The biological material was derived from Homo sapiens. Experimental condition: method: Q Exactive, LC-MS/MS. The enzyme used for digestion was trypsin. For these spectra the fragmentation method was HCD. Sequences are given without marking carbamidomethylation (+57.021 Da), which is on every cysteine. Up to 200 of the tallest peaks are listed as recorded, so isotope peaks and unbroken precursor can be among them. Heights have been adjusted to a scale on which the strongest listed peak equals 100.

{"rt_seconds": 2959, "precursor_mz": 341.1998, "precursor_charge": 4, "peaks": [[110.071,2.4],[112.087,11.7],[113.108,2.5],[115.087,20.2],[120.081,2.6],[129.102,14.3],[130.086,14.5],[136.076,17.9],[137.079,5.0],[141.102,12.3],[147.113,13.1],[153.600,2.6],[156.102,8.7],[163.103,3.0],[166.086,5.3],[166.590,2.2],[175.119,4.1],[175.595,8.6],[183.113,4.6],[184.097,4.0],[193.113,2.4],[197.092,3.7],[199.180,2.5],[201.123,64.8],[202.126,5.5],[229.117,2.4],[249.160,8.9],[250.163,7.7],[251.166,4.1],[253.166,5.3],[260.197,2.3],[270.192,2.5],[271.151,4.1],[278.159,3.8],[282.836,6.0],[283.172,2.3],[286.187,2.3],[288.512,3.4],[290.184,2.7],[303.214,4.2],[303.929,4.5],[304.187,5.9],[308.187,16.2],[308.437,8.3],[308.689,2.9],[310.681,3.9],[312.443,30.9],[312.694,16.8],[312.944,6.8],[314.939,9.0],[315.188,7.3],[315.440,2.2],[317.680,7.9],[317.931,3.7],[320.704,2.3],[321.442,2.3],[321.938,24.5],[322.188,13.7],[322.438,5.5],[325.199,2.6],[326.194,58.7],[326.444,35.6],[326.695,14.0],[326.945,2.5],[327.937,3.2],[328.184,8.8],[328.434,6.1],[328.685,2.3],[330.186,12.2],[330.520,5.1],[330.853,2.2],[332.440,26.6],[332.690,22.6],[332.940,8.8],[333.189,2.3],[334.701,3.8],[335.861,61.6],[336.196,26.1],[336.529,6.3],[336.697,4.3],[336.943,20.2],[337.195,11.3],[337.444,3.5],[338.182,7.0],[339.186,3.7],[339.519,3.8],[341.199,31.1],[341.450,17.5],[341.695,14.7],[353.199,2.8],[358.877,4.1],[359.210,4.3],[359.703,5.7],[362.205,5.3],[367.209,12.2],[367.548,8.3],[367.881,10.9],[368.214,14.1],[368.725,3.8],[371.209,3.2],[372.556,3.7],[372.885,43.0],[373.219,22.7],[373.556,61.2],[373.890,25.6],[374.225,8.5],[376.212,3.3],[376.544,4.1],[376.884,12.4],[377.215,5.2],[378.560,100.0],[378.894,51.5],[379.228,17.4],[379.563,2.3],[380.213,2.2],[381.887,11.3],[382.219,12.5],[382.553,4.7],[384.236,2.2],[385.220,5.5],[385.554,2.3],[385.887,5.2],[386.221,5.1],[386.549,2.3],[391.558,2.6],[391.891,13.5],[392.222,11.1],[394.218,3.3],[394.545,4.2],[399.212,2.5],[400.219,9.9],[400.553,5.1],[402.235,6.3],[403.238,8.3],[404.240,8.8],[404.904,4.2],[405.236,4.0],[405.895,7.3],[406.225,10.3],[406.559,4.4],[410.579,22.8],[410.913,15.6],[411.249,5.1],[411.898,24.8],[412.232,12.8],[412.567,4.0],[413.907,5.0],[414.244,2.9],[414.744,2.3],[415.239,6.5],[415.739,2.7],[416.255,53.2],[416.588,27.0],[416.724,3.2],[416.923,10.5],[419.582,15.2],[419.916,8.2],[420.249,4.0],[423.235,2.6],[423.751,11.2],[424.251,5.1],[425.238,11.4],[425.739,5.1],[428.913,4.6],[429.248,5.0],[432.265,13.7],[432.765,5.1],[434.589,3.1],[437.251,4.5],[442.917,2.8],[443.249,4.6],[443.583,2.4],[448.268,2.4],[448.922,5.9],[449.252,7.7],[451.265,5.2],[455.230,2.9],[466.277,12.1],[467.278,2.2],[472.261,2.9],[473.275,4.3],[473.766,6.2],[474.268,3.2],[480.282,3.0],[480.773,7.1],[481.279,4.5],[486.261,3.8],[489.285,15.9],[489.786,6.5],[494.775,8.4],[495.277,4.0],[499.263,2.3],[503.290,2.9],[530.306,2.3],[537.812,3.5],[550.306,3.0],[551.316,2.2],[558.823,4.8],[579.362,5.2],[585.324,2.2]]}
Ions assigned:
  147.113 y1 +K
  303.214 y2 +R
  466.277 y3 +Y
  579.362 y4 +I
  290.184 y4++
  432.265 y6++ +QR
  288.512 y6+++
  489.285 y7++ +N
  378.560 y8+++ +R
  416.255 y9+++ +I
  312.443 y9++++
  229.117 b2 +DI
  385.220 b3 +R
  193.113 b3++
  499.263 b4 +N
  405.895 b9+++
  129.102 y1-H2O
  130.086 y1-NH3
  286.187 y2-NH3
  448.268 y3-H2O
  449.252 y3-NH3
  423.751 y6-NH3++
  480.773 y7-NH3++
  558.823 y8-NH3++
  367.209 b3-H2O
  201.123 a2
  336.943 prec-NH3++++
  341.199 prec++++
  384.236 int(IRN)
  399.212 int(RNQ)
  112.087 Imm-R-NH3
  136.076 Imm-Y
  137.079 Imm-Y 13C
  202.126 a2 13C
  312.694 y9++++ 13C
  312.944 y9++++ 13C2
  337.195 prec-NH3++++ 13C
  337.444 prec-NH3++++ 13C2
  341.450 prec++++ 13C
  378.894 y8+++ 13C
  379.228 y8+++ 13C2
  379.563 y8+++ 13C3
  416.588 y9+++ 13C
  416.923 y9+++ 13C2
  424.251 y6-NH3++ 13C
  432.765 y6++ 13C
  467.278 y3 13C
  481.279 y7-NH3++ 13C
  489.786 y7++ 13C
Sequence: DIRNQRIYRK [firm, 99%]
Mods: none
Chemical formula: C58H100N22O16
Monoisotopic mass: 1360.7688 Da
Mass error: +1.0 ppm
Explained intensity: 36%
Bond coverage: 8 of 9
Precursor neutral mass: 1360.770 Da
Order not fixed by the main ion series: Q5-R6